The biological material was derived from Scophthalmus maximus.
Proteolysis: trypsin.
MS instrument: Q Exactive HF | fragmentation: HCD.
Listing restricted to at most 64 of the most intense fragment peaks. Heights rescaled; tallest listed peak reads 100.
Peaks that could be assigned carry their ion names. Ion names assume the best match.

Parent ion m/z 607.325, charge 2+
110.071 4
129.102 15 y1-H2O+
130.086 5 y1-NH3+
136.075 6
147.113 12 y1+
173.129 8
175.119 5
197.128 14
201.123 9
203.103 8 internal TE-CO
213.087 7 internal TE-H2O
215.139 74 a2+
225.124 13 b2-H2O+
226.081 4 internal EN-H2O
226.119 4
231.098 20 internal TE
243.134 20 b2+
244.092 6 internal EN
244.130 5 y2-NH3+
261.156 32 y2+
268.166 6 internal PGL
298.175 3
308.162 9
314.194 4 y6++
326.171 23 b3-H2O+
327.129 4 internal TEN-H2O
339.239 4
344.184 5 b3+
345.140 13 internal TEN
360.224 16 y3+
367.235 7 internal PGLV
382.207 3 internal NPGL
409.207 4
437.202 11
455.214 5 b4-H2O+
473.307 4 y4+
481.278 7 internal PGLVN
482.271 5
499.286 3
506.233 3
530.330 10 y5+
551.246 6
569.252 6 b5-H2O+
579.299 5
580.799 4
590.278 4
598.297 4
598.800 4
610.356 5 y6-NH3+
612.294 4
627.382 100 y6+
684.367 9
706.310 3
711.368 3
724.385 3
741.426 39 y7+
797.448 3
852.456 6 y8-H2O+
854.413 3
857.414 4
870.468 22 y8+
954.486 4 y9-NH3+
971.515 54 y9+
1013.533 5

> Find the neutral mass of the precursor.
From (m/z − 1.00728) × 2 we get 1212.635 Da.

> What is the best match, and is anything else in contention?
ELTENPGLVNK
P(correct): 99%

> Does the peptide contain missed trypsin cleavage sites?
None present.